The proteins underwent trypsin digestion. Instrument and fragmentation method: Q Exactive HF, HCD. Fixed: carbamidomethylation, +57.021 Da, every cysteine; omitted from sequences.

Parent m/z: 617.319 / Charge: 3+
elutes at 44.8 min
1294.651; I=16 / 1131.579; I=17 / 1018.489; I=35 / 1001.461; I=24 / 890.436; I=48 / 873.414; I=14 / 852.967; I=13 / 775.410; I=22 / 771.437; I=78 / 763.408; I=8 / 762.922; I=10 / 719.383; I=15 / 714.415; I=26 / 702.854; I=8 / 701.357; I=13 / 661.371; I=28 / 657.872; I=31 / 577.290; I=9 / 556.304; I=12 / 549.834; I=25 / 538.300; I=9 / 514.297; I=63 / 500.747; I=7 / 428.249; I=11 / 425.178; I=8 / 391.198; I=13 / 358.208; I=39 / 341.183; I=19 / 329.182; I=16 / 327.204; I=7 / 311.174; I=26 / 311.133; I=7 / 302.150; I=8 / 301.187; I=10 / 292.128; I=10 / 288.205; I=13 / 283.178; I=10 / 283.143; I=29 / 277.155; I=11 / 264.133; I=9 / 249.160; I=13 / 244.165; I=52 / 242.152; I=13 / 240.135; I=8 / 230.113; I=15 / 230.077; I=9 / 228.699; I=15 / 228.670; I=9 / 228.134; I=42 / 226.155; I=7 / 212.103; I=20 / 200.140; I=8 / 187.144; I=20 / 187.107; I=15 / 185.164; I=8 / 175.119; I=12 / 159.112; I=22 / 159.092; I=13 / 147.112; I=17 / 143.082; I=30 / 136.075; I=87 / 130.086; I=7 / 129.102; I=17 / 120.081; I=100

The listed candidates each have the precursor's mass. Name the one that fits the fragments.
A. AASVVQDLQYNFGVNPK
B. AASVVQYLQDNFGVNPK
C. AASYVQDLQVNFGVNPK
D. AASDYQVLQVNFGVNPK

B (AASVVQYLQDNFGVNPK). How many b and y ions match? 12 for A, 15 for B, 8 for C and 8 for D.

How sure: 0.99
Identified fragments: 120.081 Imm-F, 129.102 y1-H2O, 130.086 y1-NH3, 136.075 Imm-Y, 143.082 b2, 147.112 y1, 159.112 SV-CO internal, 187.107 SV internal, 200.140 VQ-CO internal, 212.103 b3-H2O, 226.155 y2-H2O, 228.134 VQ internal, 230.077 DN internal, 230.113 b3, 242.152 LQ internal, 244.165 y2, 249.160 YL-CO internal, 264.133 QY-CO internal, 277.155 YL internal, 292.128 QY internal, 301.187 a4, 311.174 b4-H2O, 327.204 VVQ internal, 329.182 b4, 341.183 y3-NH3, 358.208 y3, 391.198 VQY internal, 428.249 b5, 500.747 y9-H2O^2+, 514.297 y5, 538.300 b6-H2O, 556.304 b6, 661.371 y6, 701.357 b7-H2O, 702.854 y12-H2O^2+, 775.410 y7, 873.414 y8-NH3, 890.436 y8, 1001.461 y9-NH3, 1018.489 y9, 1131.579 y10, 1294.651 y11